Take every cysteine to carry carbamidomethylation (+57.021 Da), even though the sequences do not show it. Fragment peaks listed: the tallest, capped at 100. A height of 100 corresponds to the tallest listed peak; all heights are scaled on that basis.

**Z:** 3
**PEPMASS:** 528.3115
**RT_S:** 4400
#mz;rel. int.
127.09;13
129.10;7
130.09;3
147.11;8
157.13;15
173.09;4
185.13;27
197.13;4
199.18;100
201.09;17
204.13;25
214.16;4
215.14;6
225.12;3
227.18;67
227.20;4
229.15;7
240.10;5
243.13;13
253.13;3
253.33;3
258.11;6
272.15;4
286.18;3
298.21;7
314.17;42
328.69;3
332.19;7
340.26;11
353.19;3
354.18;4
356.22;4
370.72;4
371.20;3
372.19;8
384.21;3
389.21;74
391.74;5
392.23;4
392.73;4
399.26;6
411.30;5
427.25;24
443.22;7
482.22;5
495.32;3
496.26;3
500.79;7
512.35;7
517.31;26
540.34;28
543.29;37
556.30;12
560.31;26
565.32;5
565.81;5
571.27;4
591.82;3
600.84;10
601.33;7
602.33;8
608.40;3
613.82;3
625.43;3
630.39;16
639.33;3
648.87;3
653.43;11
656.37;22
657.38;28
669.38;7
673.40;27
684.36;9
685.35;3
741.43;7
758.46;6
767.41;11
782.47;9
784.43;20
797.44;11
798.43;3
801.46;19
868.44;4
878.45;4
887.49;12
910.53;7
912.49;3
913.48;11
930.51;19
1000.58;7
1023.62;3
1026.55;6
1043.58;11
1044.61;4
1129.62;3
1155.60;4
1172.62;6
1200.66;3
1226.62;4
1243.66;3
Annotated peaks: {"147.11": "y1", "204.13": "y2", "332.19": "y3", "389.21": "y4", "560.31": "y5", "673.40": "y6", "801.46": "y7", "930.51": "y8", "1043.58": "y9", "1172.62": "y10", "1243.66": "y11", "227.18": "b2", "340.26": "b3", "411.30": "b4", "540.34": "b5", "653.43": "b6", "782.47": "b7", "910.53": "b8", "1023.62": "b9", "129.10": "y1-H2O", "130.09": "y1-NH3", "372.19": "y4-NH3", "543.29": "y5-NH3", "272.15": "y5-NH3^2", "656.37": "y6-NH3", "328.69": "y6-NH3^2", "784.43": "y7-NH3", "912.49": "y8-H2O", "913.48": "y8-NH3", "1026.55": "y9-NH3", "1155.60": "y10-NH3", "1226.62": "y11-NH3", "613.82": "y11-NH3^2", "199.18": "a2", "512.35": "a5", "157.13": "int(LA-CO)", "173.09": "int(AE-CO)", "185.13": "int(LA)", "201.09": "int(AE)", "215.14": "int(EL-CO)", "225.12": "int(EL-H2O)", "240.10": "int(EQ-H2O)", "243.13": "int(EL)", "258.11": "int(EQ)", "298.21": "int(LLA)", "314.17": "int(LAE)", "427.25": "int(LLAE)", "443.22": "int(AELE)"}
Match: ILLAELEQLK[+43.0058]GQGK
Chance of being right: 90%
Monoisotopic mass: 1581.9090 Da
Backbone bonds with an ion: 12 of 13
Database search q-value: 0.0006
Protein: Vimentin (VIM, P08670)
Location: 130-143

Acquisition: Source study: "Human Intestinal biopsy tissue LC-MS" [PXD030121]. Sample species: Homo sapiens. The sample: material: colon biopsy tissue; clinical group: severe ulcerative colitis; treatment: none (no infliximab history). Protease used: trypsin. MS2 spectra: HCD, acquired on Orbitrap Exploris 480.